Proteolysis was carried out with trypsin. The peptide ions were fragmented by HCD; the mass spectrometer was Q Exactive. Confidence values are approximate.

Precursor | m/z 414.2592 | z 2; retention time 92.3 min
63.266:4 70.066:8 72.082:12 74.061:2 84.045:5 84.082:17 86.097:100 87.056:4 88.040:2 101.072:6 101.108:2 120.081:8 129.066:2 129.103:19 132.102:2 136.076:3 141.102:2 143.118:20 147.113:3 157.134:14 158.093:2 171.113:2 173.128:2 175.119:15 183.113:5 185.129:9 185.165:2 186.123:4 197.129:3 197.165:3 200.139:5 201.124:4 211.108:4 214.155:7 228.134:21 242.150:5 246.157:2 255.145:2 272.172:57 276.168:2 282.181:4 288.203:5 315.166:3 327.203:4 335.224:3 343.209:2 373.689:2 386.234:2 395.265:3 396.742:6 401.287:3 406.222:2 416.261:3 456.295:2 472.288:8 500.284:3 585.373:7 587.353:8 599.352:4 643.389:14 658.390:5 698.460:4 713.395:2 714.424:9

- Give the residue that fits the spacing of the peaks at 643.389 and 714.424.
  The step is 71.035; alanine (A) has residue mass 71.037 and matches it.

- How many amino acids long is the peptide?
  8 amino acid residues.

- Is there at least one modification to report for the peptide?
  No modification to report.

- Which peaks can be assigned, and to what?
  175.119 y1 +R
416.261 y3 +LQ
643.389 y6 +GGL
714.424 y7 +A
185.129 b2 +IA
242.150 b3 +G
158.093 y1-NH3
157.134 a2
214.155 a3
228.134 int GGL
84.045 imm(Q-NH3)
86.097 imm(L/I)
101.072 imm(Q)

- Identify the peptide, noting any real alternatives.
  {"IAGGLLQR": "probable"}